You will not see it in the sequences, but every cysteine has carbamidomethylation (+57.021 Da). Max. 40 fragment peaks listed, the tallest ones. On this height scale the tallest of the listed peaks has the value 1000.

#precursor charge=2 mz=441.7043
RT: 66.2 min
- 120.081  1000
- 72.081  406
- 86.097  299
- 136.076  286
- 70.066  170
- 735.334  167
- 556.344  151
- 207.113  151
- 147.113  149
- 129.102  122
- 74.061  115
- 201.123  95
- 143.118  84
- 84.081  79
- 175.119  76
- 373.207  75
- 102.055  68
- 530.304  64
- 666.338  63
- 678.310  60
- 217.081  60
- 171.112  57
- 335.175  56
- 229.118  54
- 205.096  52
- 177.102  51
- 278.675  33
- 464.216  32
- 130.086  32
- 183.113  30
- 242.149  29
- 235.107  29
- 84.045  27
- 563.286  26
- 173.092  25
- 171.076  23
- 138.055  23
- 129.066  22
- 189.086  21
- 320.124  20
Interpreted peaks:
* 72.081 = imm. V
* 84.045 = imm. E-H2O
* 84.081 = imm. K-NH3
* 102.055 = imm. E
* 120.081 = imm. F
* 129.102 = y_1-H2O
* 130.086 = y_1-NH3
* 147.113 = y_1
* 177.102 = a_2
* 201.123 = internal VE-CO
* 205.096 = b_2
* 229.118 = internal VE
* 320.124 = b_3
* 335.175 = y_3
* 464.216 = y_4
* 563.286 = y_5
* 678.310 = y_6
* 735.334 = y_7
Proposed sequence: FGDVEGMK
ID confidence: very high
Precursor error: -1.4 ppm
Explained intensity: 57%
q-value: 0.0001
Protein: Superoxide dismutase (THAPSDRAFT_40713, B8C2J5)
Measured neutral mass: 881.394 Da
Order not fixed by the main ion series: G6-M7

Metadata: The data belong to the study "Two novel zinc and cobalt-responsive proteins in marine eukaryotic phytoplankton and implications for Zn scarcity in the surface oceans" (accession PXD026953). The study asks how marine diatoms respond at the proteome level to scarce zinc and cobalt, and identifies two Zn/Co responsive proteins (ZCRP-A and ZCRP-B). In this dataset, Thalassiosira pseudonana cultures grown with added zinc (no cobalt) or with a range of added cobalt (no zinc) were analysed by label-free global proteomics. Recorded for this sample: organism: Thalassiosira pseudonana; strain: CCMP1335; material: whole cells; treatment: zinc added (no cobalt); time: log phase; medium: EDTA-buffered trace metal seawater medium. The digesting enzyme was trypsin. Mass spectrometer used: Q Exactive.